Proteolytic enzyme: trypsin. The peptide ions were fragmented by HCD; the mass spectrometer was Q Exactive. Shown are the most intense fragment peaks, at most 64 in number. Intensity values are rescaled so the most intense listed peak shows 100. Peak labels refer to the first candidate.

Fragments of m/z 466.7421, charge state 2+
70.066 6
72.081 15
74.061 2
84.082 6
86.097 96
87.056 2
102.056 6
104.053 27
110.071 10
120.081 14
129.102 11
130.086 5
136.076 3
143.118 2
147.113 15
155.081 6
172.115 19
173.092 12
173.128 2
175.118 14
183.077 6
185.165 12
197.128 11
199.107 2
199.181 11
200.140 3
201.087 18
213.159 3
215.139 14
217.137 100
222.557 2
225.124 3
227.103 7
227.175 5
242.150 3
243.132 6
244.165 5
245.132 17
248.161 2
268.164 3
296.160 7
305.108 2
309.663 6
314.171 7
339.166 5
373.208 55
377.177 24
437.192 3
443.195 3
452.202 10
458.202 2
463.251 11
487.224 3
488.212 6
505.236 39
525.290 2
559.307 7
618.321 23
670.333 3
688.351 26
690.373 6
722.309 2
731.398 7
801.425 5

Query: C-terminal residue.
Lysine (K)

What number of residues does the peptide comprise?
8 residues long.

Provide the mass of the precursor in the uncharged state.
M = (m/z − 1.00728) × 2 = 931.470 Da.

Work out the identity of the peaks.
147.113: y1 +K | 373.208: y3 +PE | 559.307: y5 +SV | 688.351: y6 +E | 245.132: b2 +MI | 129.102: y1-H2O | 130.086: y1-NH3 | 443.195: b4-H2O | 217.137: a2 | 197.128: VP internal | 199.107: PE-CO internal | 215.139: IE-CO internal | 225.124: IE-H2O internal | 227.103: PE internal | 243.132: IE internal | 70.066: imm P | 72.081: imm V | 84.082: imm K-NH3 | 86.097: imm L/I | 102.056: imm E | 104.053: imm M

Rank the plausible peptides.
1. MIESVPEK, 99%

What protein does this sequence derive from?
(3R)-3-hydroxyacyl-CoA dehydrogenase (PSYICH_LOCUS10831, A0A9P0D606), residues 195 to 202.

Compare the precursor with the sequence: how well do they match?
The m/z should be 466.7415 in theory, so the error is +1.3 ppm.